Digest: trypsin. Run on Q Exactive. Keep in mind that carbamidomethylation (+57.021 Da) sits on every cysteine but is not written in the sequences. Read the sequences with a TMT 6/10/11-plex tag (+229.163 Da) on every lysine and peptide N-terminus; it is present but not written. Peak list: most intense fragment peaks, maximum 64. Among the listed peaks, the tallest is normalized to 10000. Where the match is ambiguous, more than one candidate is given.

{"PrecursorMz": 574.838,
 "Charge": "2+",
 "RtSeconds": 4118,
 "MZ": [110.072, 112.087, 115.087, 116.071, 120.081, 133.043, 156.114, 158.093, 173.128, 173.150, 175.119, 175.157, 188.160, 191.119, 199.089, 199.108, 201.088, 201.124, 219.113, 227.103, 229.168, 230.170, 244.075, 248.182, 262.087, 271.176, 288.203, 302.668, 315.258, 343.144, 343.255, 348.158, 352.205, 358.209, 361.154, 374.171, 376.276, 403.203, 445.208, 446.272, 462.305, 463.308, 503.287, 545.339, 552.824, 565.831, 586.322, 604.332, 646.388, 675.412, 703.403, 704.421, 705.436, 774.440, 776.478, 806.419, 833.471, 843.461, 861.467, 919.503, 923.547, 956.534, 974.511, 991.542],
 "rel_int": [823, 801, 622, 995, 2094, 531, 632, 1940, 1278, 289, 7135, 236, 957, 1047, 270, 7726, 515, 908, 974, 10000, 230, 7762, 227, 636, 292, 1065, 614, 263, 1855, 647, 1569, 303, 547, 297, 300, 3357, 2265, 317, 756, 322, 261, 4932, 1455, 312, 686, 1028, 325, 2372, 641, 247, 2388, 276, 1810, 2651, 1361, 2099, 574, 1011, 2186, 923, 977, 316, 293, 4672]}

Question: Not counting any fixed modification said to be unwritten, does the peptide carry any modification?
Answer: No.

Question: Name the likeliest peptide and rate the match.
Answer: LCTVASLR
Match confidence: confident, 99%

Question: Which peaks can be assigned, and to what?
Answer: whole tag (230.170); y1 (175.119); b5 (774.440); b4 (703.403); b3 (604.332); b6 (861.467); y7 (806.419); y1-NH3 (158.093); a1 (315.258); b1 (343.255); b2 (503.287); y2-NH3 (271.176); p-H2O(2+) (565.831); b6-H2O (843.461); Imm-R-NH3 (112.087); internal CTV-H2O (343.144); y6 (646.388); y2 (288.203); a6 (833.471); Imm-C(cam) (133.043); b3-H2O (586.322); y4 (446.272); b7-H2O (956.534); y5 (545.339); internal CTV (361.154); y3-NH3 (358.209)